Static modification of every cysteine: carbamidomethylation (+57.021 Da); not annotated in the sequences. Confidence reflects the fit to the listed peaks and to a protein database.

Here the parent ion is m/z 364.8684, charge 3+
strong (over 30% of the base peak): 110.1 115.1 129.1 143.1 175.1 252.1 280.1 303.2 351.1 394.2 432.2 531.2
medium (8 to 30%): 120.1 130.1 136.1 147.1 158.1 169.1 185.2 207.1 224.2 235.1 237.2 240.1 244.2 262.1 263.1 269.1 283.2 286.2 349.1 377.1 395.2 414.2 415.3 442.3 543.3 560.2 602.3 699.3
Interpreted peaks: imm H (110.1) | a1 (115.1) | b1 (143.1) | y1-NH3 (158.1) | y1 (175.1) | b4-H2O²⁺ (237.2) | a2 (252.1) | b2-H2O (262.1) | b2 (280.1) | y2-NH3 (286.2) | y2 (303.2) | b3-NH3 (377.1) | b3 (394.2) | b3 M+1 (395.2) | y3 (432.2) | y4 (531.2) | y5 (602.3) | y6 (699.3)
What it could be: {"(+43.01)-VHNPAVEKR": 0.85}
Chemical formula: C46H77N17O14; Source protein: 5-methyltetrahydropteroyltriglutamate--homocysteine methyltransferase (metE, Q8X8L5); Species: Escherichia coli; Residues the ladder does not order: none

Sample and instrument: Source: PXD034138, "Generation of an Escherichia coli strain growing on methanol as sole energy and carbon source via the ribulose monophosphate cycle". Taxonomy: Escherichia coli. enzyme=trypsin. For these measurements the instrument was Orbitrap Fusion Lumos. Fragment m/z values are accurate only to about 0.5.